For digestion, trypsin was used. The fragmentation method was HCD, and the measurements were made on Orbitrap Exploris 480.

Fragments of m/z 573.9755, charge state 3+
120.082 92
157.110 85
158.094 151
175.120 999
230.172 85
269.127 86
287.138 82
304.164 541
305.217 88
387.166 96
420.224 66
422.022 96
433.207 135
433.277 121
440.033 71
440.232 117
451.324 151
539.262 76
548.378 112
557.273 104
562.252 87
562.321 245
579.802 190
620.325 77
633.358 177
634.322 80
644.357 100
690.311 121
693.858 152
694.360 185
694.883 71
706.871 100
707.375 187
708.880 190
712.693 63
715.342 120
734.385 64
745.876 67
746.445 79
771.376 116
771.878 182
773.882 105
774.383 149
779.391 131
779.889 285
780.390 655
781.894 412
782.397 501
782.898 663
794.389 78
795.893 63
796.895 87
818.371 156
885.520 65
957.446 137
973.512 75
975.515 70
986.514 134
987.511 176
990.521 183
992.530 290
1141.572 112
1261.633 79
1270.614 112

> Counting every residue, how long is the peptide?
The peptide is 11 residues long.

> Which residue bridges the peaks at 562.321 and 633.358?
Between the peaks lies a gap of 71.037, matching alanine (A), for which the residue mass is 71.037.

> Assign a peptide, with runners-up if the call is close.
(+304.21)-QEALRQQEEER
Est. probability: 99%
Other contenders: none found

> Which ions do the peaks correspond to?
175.12	y1
304.16	y2
562.32	b2
579.80	y9(2+)
708.88	b9(2+)
633.36	b3
818.37	y6
158.09	y1-NH3
957.45	y7-NH3
433.21	y3
690.31	y5
433.28	b1
1141.57	y9-NH3
1270.61	y10-NH3
644.36	b8(2+)
305.22	intact tag
562.25	y4
157.11	y1-H2O
287.14	y2-NH3
746.45	b4
885.52	b5-NH3

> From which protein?
Complexin-2 (Cplx2, P84086), residues 38 to 48.